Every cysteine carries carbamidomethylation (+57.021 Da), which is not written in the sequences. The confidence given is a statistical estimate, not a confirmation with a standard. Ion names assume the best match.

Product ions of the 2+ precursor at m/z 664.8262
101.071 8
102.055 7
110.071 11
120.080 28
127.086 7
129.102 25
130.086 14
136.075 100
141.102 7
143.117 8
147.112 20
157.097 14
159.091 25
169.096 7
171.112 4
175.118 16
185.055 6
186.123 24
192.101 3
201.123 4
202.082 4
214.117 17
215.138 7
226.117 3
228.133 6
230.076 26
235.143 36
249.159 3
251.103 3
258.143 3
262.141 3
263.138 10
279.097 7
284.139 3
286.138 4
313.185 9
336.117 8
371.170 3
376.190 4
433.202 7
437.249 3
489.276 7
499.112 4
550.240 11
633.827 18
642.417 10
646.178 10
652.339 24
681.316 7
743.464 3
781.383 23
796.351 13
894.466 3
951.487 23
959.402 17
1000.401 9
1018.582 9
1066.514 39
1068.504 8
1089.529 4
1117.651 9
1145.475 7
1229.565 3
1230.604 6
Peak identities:
102.06 imm E
136.08 imm Y
175.12 y1
235.14 a2
263.14 b2
286.14 internal DGL
336.12 internal YDG
376.19 y3
489.28 y4
652.34 y5
781.38 y6
894.47 y7
951.49 y8
1066.51 y9
1229.57 y10
What it could be:
* VYDGLEYLNSR, 0.99
Chemical formula: C59H89N15O20
Error: -2.2 ppm
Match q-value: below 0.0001
Measured neutral mass: 1327.638 Da

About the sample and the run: The origin of the sample is Mytilus edulis. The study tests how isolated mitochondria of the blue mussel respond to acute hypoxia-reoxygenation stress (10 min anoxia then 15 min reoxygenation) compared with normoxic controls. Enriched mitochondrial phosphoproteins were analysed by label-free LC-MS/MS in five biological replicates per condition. Experimental condition: material: digestive gland mitochondria; extract: phosphoprotein enrichment; treatment: normoxic control. Digestion of the proteins employed trypsin. The instrument in this experiment was Q Exactive.